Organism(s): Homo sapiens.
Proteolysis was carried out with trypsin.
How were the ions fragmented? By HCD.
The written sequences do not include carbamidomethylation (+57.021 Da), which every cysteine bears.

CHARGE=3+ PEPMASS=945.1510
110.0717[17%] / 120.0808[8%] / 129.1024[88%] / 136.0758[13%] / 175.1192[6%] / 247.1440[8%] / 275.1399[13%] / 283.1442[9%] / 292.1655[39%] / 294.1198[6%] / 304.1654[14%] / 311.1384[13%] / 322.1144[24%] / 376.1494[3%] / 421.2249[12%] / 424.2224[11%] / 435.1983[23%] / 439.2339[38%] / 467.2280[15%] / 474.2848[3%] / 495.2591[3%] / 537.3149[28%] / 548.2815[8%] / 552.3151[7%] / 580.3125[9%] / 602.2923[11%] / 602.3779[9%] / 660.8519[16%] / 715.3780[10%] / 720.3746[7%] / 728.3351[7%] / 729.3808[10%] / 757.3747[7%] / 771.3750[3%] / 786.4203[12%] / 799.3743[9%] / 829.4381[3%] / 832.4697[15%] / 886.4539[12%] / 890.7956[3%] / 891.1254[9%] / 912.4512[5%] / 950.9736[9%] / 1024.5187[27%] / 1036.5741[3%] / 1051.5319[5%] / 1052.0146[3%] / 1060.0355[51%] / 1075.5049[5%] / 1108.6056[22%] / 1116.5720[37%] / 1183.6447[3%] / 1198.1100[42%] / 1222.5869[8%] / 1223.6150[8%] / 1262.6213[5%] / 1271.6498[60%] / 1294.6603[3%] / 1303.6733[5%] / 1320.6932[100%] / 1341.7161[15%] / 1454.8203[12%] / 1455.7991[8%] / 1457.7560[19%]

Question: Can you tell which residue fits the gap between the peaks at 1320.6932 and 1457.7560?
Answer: Between the peaks lies a gap of 137.0628, matching histidine (H), for which the residue mass is 137.0589.

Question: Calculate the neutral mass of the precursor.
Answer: 2832.431 Da, obtained as 3 × (m/z − 1.00728).

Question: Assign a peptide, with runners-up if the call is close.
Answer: YKFYLAFENSLHPDYITEKLWR
Confidence: near certain

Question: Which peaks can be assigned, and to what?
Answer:
ion	m/z
y10	1320.6932
y20++	1271.6498
y17++	1060.0355
y19++	1198.1100
b2	292.1655
b3	439.2339
y18++	1116.5720
y16++	1024.5187
y8	1108.6056
y11	1457.7560
immonium H	110.0717
y10++	660.8519
y6	832.4697
b2-NH3	275.1399
immonium Y	136.0758
internal FY	311.1384
y14++	886.4539
b3-H2O	421.2249
b6	786.4203
internal FYL	424.2224
b4	602.2923
b5	715.3780
y11++	729.3808
y15++	950.9736
y21+++ iso1	891.1254
y4	602.3779
internal FY-CO	283.1442
immonium F	120.0808
internal KFYL	552.3151
b12++	757.3747
y11-H2O++	720.3746
y1	175.1192
y20-H2O++	1262.6213
y10-NH3	1303.6733
y17-NH3++	1051.5319
y21+++	890.7956
y3	474.2848
b17++	1052.0146
internal PDY	376.1494
internal FYLA	495.2591
y13++	829.4381